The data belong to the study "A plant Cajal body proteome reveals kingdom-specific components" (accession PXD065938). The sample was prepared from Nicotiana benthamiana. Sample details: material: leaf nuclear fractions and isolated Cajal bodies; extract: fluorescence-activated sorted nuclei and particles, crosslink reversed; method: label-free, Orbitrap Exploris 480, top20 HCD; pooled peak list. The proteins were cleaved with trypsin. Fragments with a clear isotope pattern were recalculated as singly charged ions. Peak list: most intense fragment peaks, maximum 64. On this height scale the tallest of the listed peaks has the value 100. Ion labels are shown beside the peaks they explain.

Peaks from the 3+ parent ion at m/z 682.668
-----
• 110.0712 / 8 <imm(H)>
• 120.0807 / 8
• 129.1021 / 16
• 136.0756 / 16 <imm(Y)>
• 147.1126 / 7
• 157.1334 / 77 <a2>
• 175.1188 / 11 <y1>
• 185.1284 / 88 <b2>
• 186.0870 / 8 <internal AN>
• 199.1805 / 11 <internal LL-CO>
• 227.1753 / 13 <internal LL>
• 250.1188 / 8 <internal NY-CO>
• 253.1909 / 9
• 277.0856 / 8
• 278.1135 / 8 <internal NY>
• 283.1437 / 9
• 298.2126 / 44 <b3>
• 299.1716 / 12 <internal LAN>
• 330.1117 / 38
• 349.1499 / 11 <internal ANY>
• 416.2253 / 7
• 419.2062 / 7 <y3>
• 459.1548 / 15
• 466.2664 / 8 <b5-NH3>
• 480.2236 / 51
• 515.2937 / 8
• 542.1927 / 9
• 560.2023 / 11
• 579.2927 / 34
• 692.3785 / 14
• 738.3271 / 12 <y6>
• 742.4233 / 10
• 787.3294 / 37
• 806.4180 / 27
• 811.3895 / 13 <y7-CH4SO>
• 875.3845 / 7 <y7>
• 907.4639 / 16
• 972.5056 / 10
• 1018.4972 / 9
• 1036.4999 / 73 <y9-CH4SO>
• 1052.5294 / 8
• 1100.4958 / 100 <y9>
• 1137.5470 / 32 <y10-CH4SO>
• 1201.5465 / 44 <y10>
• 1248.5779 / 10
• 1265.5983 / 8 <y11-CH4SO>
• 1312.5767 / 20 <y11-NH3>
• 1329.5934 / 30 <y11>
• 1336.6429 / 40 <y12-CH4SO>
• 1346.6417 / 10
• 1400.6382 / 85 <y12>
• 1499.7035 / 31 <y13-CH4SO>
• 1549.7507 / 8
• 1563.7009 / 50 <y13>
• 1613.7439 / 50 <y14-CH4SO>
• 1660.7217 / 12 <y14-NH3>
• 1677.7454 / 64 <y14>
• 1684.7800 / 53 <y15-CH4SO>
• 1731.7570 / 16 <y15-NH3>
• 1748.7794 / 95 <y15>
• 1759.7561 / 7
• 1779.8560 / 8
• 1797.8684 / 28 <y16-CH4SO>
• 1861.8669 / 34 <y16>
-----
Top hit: ALLANYAQTPQHAM[Oxidation]TPM[Oxidation]R (firm)
Elemental formula: C87H140N26O27S2 | Calculated mass: 2044.9823 Da | Cleavages seen: 12 of 17 | Precursor neutral mass: 2044.982 Da | Residues the ladder does not order: A1-L2, P10-Q11, A13-T15, P16-M17